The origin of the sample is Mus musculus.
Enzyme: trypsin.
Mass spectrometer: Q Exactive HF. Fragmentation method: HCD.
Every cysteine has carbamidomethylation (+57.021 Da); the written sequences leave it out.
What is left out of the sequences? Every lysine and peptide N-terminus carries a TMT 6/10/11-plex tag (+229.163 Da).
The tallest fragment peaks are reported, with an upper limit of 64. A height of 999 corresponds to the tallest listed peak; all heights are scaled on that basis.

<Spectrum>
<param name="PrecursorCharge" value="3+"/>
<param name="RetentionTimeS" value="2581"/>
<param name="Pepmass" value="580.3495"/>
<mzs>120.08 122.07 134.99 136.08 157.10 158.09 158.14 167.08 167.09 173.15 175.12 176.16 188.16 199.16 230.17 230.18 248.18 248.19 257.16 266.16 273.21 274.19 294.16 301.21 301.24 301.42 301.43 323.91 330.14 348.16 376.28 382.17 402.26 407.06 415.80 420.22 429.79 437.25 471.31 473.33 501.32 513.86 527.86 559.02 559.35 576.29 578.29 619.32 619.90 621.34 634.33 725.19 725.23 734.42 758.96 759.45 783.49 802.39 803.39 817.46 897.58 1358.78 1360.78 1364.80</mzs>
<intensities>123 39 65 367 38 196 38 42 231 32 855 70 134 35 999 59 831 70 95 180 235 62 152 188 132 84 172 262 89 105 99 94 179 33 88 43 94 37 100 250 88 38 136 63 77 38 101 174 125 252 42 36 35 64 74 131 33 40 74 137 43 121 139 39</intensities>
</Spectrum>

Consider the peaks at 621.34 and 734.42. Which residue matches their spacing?
That is a gap of 113.08, so it matches leucine or isoleucine (L/I) (residue mass 113.08).

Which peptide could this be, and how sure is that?
ATVKM(ox)LPSYVR
Confidence: high

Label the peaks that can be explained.
- immonium Y, 136.08
- y1-NH3, 158.09
- y1, 175.12
- intact tag, 230.17
- y2-NH3, 257.16
- a1, 273.21
- y2, 274.19
- b1, 301.21
- internal-PSY-H2O, 330.14
- internal-PSY, 348.16
- b2, 402.26
- y3-NH3, 420.22
- b4^2, 429.79
- y3, 437.25
- a3, 473.33
- b3, 501.32
- prec-CH4SO^3, 559.02
- prec-CH4SO^3 iso1, 559.35
- y5, 621.34
- y6, 734.42
- y7-CH4SO, 817.46

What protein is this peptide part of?
Hexokinase-1 (Hk1, P17710), residues 563 to 573.

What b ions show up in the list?
b1, b2, b3 and b4.

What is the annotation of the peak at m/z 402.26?
m/z 402.26: b2, the first 2 residues (AT), charge 1+.